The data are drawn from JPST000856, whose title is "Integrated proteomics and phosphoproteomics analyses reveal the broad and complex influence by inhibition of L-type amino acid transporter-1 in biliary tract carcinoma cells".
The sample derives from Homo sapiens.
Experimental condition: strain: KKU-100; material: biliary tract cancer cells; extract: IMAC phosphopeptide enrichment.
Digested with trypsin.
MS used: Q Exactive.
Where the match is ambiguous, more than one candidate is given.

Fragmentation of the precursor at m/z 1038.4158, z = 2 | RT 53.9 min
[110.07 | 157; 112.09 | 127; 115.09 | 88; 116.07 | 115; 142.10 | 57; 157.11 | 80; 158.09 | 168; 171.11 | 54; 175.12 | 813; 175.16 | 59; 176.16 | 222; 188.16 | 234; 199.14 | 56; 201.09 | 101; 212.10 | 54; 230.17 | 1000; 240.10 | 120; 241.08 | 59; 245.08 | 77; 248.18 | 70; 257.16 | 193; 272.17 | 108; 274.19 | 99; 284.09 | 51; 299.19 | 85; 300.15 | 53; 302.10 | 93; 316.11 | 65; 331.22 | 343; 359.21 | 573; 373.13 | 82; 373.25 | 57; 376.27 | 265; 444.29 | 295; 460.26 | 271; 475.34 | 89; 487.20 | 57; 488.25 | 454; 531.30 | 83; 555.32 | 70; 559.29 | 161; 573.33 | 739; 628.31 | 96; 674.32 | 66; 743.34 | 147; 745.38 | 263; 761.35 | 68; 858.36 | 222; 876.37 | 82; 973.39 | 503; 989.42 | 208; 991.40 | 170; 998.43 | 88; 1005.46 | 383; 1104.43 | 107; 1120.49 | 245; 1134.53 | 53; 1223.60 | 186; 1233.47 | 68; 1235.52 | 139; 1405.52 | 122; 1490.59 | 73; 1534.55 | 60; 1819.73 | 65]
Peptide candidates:
- (tmt)-EEAS(ph)DDDMEGDEAVVR, probability 0.99
Molecular formula: C76[13C]4H128N20[15N]O39PS; Calculated mass: 2074.8241 Da; Error: -3.4 ppm; Explained intensity: 77%; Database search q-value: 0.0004; Source protein: U5 small nuclear ribonucleoprotein 200 kDa helicase (SNRNP200, O75643); Protein positions: 222-237
Ions assigned: 112.09: immonium R-NH3, 157.11: y_1-H2O, 158.09: y_1-NH3, 171.11: internal-AV, 175.12: y_1, 199.14: internal-VV, 201.09: internal-EA, 230.17: cleaved tag, 245.08: internal-DE, 257.16: y_2-NH3, 274.19: y_2, 284.09: internal-EGD-H2O, 300.15: internal-EAV, 302.10: internal-EGD, 316.11: internal-DEA, 331.22: a_1, 359.21: b_1, 373.13: internal-GDEA, 373.25: y_3, 444.29: y_4, 460.26: a_2, 488.25: b_2, 531.30: a_3, 555.32: y_5-H2O, 559.29: b_3, 573.33: y_5, 628.31: b_4-H3PO4, 743.34: b_5-H3PO4, 745.38: y_7, 858.36: b_6-H3PO4, 973.39: b_7-H3PO4, 989.42: prec-H3PO4++, 1005.46: y_9, 1104.43: b_8-H3PO4, 1120.49: y_10, 1233.47: b_9-H3PO4, 1235.52: y_11, 1405.52: b_11-H3PO4, 1490.59: y_14-H3PO4, 1534.55: b_12-H3PO4